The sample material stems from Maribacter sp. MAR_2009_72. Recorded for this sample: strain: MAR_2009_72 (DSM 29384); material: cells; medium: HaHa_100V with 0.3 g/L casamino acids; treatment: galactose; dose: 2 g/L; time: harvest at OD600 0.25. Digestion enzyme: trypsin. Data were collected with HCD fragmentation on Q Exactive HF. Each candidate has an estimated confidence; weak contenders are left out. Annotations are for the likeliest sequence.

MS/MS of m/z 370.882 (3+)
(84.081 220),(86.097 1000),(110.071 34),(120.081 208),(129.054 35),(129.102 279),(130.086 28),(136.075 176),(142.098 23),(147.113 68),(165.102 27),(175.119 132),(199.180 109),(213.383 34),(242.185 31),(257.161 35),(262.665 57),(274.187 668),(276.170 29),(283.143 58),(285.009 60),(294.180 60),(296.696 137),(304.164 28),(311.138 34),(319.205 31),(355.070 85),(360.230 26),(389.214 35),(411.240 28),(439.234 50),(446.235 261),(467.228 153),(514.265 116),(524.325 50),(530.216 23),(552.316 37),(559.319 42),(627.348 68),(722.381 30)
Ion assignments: y1 +R = 175.119 | y2 +E = 304.164 | y6 = 722.381 | b2 +LK = 242.185 | b5-H2O++ = 257.161 | K-NH3 immonium = 84.081 | L/I immonium = 86.097 | F immonium = 120.081 | Y immonium = 136.075
Best match: LKFAAYLER [likely]
Precursor neutral mass: 1109.624 Da